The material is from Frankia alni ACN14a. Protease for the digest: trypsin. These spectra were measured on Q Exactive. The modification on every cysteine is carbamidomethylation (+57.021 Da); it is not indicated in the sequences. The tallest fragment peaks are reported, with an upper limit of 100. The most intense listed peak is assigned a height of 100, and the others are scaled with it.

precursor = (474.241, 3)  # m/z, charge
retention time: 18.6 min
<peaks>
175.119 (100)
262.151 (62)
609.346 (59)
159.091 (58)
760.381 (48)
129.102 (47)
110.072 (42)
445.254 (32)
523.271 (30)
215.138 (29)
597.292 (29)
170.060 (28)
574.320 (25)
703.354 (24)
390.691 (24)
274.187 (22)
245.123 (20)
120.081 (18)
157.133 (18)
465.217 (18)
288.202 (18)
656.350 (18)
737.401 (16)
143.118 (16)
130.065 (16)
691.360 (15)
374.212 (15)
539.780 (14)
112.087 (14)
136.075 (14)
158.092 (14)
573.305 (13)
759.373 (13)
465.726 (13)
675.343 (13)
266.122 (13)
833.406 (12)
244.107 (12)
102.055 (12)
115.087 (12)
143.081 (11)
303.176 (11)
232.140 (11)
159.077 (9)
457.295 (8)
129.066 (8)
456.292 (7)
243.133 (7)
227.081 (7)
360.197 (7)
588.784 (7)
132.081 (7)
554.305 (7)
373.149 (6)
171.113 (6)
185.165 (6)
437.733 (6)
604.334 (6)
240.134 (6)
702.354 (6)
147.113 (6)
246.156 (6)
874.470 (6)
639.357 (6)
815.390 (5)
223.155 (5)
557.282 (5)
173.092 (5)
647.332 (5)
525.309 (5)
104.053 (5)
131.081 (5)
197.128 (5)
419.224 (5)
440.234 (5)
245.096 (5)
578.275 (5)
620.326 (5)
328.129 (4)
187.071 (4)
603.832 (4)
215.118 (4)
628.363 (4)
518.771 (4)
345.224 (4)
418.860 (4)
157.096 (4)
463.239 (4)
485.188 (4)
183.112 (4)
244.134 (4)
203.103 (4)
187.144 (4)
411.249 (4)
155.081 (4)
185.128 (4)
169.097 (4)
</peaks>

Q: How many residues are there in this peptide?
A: Residues: 13.

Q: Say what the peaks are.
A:
m/z 175.119: y1
m/z 609.346: y5
m/z 110.072: Imm-H
m/z 597.292: y10++
m/z 274.187: y2
m/z 120.081: Imm-F
m/z 737.401: y6
m/z 539.780: y9++
m/z 112.087: Imm-R-NH3
m/z 158.092: y1-NH3
m/z 675.343: y12++
m/z 129.066: b2
m/z 360.197: y6-H2O++
m/z 588.784: y10-NH3++
m/z 437.733: y7++
m/z 874.470: y7
m/z 411.249: y3

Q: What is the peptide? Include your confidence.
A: AGVDGFHQPTHVR, probability 99%

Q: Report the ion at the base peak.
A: m/z 175.119 is assigned as y1, that is, the last residue (R), charge 1+.

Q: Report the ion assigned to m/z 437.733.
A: The peak at m/z 437.733 comes from y7++, that is, the last 7 residues (HQPTHVR), charge 2+.

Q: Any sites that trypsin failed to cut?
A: None present.